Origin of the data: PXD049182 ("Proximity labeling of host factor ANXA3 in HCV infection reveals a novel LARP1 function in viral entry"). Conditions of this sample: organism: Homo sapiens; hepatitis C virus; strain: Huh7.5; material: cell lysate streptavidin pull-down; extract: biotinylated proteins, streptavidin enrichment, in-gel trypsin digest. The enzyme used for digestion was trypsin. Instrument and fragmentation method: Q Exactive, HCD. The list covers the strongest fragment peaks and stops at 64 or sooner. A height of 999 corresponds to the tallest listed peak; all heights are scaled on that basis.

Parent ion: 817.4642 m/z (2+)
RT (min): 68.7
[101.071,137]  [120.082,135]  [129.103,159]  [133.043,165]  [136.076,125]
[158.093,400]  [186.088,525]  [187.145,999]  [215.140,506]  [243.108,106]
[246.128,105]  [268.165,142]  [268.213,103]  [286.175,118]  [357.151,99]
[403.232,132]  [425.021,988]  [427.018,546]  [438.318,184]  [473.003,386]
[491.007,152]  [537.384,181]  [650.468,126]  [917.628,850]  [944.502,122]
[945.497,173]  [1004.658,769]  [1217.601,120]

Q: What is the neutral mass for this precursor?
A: From (m/z − 1.00728) × 2 we get 1632.914 Da.

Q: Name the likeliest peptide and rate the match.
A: NAGNC[Carbamidomethyl]LSPAVIVGLLK[Label:13C(6)15N(2)] - almost certain

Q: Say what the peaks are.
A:
* 133.043 = imm. C(cam)
* 158.093 = a2
* 186.088 = b2
* 243.108 = b3
* 268.165 = int PAV
* 268.213 = y2
* 357.151 = b4
* 438.318 = y4
* 537.384 = y5
* 650.468 = y6
* 917.628 = y9
* 1004.658 = y10

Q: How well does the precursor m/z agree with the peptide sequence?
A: Against the calculated m/z of 817.4629, the error is +1.6 ppm.

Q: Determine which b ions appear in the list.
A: b2, b3 and b4.